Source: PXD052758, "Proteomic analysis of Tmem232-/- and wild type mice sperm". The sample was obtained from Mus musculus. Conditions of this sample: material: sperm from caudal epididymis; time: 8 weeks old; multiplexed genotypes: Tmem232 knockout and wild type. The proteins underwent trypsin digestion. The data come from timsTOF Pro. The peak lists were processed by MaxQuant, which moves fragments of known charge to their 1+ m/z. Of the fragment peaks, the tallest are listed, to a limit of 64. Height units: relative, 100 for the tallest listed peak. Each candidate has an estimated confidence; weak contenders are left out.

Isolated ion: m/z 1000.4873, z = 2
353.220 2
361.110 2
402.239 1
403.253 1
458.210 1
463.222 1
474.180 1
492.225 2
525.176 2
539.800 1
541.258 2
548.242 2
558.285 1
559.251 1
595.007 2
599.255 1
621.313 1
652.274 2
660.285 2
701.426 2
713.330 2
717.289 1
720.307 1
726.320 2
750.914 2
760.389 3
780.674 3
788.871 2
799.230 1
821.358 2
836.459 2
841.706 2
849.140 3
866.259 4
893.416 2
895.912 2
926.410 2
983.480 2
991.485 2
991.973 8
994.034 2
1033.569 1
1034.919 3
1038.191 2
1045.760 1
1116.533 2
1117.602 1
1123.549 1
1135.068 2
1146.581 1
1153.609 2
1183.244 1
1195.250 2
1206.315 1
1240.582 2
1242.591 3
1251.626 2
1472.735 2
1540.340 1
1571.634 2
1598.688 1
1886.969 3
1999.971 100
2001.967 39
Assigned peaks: nothing assigned
Best candidate: no confident match
Measured neutral mass: 1998.960 Da